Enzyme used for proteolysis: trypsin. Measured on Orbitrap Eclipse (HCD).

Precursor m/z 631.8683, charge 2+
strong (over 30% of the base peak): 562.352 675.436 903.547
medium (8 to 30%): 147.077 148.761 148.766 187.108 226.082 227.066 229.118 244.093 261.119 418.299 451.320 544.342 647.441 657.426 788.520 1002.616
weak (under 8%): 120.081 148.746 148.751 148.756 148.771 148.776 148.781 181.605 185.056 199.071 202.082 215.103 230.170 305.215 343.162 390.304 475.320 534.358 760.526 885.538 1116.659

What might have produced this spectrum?
  [+304.2071]-IGSLIDVNQ, probability 99%

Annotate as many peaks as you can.
147.077 y1
261.119 y2
418.299 b1
475.320 b2
562.352 b3
675.436 b4
788.520 b5
903.547 b6
1002.616 b7
1116.659 b8
244.093 y2-NH3
343.162 y3-NH3
544.342 b3-H2O
657.426 b4-H2O
885.538 b6-H2O
390.304 a1
534.358 a3
647.441 a4
760.526 a5
187.108 internal-DV-CO
215.103 internal-DV
229.118 internal-ID
305.215 whole tag

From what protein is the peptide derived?
Protein mago nashi homolog 2 (Magohb, Q9CQL1), residues 104 to 112 (not unique: other genes encoding it, 1).

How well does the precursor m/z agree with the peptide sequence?
Theory gives m/z 631.8674; the error is then +1.4 ppm.